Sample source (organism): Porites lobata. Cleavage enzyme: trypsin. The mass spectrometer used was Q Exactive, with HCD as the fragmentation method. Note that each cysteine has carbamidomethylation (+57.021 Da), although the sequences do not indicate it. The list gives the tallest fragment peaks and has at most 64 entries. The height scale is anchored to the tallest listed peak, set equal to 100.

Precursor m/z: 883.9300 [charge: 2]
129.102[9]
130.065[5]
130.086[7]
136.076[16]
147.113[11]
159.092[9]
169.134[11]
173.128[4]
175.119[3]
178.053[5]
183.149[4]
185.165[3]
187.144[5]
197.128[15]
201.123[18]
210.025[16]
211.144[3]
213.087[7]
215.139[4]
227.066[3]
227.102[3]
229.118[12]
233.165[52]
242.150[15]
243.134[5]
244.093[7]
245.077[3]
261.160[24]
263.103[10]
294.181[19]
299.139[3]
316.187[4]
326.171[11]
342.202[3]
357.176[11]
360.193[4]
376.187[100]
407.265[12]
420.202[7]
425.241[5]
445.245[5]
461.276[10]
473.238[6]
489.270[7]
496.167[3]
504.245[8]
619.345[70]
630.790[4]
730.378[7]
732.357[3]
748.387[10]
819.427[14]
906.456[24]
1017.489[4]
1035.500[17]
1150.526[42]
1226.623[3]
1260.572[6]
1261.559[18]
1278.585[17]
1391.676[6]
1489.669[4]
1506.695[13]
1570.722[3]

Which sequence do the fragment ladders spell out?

Since the precursor at m/z 883.9300 has charge 2+, its neutral mass is 1765.845 Da.

For the y series, read from the C-terminus and start from water plus a proton (19.018):
y1 147.113: +128.095 = K
y2 294.181: +147.068 = F
y3 407.265: +113.084 = L/I
y5 619.345: +212.080 = perhaps D + P (order unknown)
y6 748.387: +129.042 = E
y7 819.427: +71.040 = A
y8 906.456: +87.029 = S
y9 1035.500: +129.044 = E
y10 1150.526: +115.026 = D
y11 1278.585: +128.059 = Q
y12 1391.676: +113.091 = L/I
y13 1506.695: +115.019 = D
MH+ exceeds the last y ion by 260.16, corresponding to perhaps F + L/I (order unknown)

We read the b series from the N-terminus, starting from a proton (1.007):
b2 261.160: +260.153 = perhaps F + L/I (order unknown)
b3 376.187: +115.027 = D
b4 489.270: +113.083 = L/I
b6 732.357: +243.087 = perhaps D + Q, or E + N, or G + W (order unknown)

These singly charged ions give only part of the sequence: <gap 260.153>DLQDESAE<gap 212.080>LFK. L = Leu or Ile.

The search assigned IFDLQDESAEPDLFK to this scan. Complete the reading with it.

260.153 Da is IF, whose residues add up to 260.152.
212.080 Da is PD, whose residues add up to 212.080.
Its calculated mass is 1765.841 Da, and the precursor gives 1765.845.

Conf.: 99%
Assigned peaks:
y1-H2O	129.10
y1-NH3	130.09
y1	147.11
internal DL-CO	201.12
internal PD	213.09
internal DE-H2O	227.07
internal EP	227.10
internal DL	229.12
a2	233.17
internal LQ	242.15
internal QD	244.09
internal DE	245.08
b2	261.16
internal FD	263.10
y2	294.18
internal PDL	326.17
internal DLQ	357.18
b3	376.19
y3	407.27
a4	461.28
internal PDLF	473.24
b4	489.27
internal FDLQ	504.25
y5	619.35
y11-H2O++	630.79
y6-H2O	730.38
b6	732.36
y6	748.39
y7	819.43
y8	906.46
y9-H2O	1017.49
y9	1035.50
y10	1150.53
y11-H2O	1260.57
y11-NH3	1261.56
y11	1278.59
y12	1391.68
y13-NH3	1489.67
y13	1506.70